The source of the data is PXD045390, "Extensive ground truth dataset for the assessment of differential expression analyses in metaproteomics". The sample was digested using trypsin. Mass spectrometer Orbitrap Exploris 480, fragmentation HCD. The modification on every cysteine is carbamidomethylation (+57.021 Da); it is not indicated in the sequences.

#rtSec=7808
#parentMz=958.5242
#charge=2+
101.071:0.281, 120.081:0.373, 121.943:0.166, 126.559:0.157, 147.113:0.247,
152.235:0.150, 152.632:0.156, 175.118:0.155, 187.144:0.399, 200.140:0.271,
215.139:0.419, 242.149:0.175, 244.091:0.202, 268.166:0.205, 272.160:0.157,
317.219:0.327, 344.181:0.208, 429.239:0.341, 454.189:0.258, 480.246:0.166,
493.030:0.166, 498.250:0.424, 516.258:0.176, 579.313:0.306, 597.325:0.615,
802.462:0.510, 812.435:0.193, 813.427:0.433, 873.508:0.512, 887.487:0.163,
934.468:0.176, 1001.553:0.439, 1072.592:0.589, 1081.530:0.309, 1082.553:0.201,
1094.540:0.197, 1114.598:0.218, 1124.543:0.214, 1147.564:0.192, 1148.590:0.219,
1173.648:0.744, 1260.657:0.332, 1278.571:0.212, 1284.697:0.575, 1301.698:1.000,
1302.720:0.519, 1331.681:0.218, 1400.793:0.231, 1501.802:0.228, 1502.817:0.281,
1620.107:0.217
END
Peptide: TLEATVQTAQAGSVEIGLK (low, 50%) or TLEATVQTAQAGSVELGLK (low, 50%)
The sequence fits with Ile and with Leu.
Peaks accounted for (best match): 147.113 -> y1, 317.219 -> y3, 802.462 -> y8, 873.508 -> y9, 1001.553 -> y10, 1072.592 -> y11, 1173.648 -> y12, 1301.698 -> y13, 1400.793 -> y14, 1501.802 -> y15, 215.139 -> b2, 344.181 -> b3, 516.258 -> b5, 1284.697 -> y13-NH3, 498.250 -> b5-H2O, 597.325 -> b6-H2O, 187.144 -> a2, 272.160 -> int(ATV), 101.071 -> immonium Q, 1502.817 -> y15 iso1